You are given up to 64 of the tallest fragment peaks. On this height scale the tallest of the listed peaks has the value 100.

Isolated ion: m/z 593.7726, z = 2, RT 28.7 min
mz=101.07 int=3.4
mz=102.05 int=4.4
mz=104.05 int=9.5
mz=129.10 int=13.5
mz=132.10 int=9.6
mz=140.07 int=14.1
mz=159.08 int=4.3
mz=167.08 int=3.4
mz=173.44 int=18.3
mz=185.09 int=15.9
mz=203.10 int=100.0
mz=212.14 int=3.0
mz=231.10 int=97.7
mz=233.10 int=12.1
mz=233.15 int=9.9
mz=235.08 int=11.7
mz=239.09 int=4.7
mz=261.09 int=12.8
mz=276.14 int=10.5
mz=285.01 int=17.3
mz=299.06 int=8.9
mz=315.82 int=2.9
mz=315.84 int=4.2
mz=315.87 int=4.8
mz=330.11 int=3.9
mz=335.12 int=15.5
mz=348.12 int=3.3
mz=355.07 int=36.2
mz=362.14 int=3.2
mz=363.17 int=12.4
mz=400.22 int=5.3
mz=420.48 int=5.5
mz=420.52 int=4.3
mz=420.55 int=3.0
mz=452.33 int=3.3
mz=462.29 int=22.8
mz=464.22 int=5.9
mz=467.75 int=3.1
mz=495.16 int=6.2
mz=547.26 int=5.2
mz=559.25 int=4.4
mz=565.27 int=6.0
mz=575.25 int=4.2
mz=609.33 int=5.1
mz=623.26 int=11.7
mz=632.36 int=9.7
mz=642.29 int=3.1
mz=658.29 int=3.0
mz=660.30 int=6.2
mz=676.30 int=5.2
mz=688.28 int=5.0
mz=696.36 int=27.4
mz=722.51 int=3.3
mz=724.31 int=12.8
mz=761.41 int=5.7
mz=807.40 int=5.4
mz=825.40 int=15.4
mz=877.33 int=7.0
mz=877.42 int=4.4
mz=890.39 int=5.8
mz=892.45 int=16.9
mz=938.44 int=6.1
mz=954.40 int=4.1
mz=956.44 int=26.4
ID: TEMESM[Oxidation]KTTL
Confidence: 0.99
Theoretical neutral mass: 1185.5257 Da; Share of listed intensity explained: 62%; Bonds covered: 7 of 9; Neutral mass: 1185.531 Da
What each peak is: imm. E = 102.05; imm. M = 104.05; y1 = 132.10; a2 = 203.10; b2 = 231.10; internal-EM-28 = 233.10; y2 = 233.15; internal-SM[Oxidation] = 235.08; internal-EM = 261.09; internal-M[Oxidation]K = 276.14; internal-MES-18 = 330.11; internal-MES = 348.12; b3 = 362.14; internal-SM[Oxidation]K = 363.17; y4 = 462.29; internal-SM[Oxidation]KT = 464.22; internal-MESM[Oxidation] = 495.16; y5 = 609.33; y6-64 = 632.36; y6 = 696.36; y7-18 = 807.40; y7 = 825.40; b8-64 = 890.39; y8-64 = 892.45; y8-18 = 938.44; b8 = 954.40; y8 = 956.44

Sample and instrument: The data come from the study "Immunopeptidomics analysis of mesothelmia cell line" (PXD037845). Species: Homo sapiens. The spectra come from peptides that were not subjected to protease digestion. Tandem mass spectra were obtained on Orbitrap Fusion.